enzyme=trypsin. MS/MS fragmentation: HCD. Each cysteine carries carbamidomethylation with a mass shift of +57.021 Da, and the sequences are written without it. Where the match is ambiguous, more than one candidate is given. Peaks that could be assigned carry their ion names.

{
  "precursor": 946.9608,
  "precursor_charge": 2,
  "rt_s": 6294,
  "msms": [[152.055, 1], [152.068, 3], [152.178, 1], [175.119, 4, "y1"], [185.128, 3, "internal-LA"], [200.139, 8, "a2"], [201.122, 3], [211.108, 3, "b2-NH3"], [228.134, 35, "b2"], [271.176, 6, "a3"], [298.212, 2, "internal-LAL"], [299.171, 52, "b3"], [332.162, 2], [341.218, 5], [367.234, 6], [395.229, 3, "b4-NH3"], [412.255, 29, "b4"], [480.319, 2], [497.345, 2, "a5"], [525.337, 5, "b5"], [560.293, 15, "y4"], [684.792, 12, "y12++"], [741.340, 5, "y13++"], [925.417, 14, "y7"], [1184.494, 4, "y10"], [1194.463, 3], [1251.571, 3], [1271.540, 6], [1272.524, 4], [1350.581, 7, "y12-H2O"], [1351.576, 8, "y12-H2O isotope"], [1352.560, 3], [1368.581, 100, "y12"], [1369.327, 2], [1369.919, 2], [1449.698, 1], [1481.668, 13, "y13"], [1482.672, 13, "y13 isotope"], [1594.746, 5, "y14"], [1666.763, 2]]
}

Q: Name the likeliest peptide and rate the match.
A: NLALLPSGSDSYDTFHR [0.99]

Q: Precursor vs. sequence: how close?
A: theoretical_mz=946.9605; error=+0.3 ppm.

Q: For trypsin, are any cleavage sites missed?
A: No missed sites.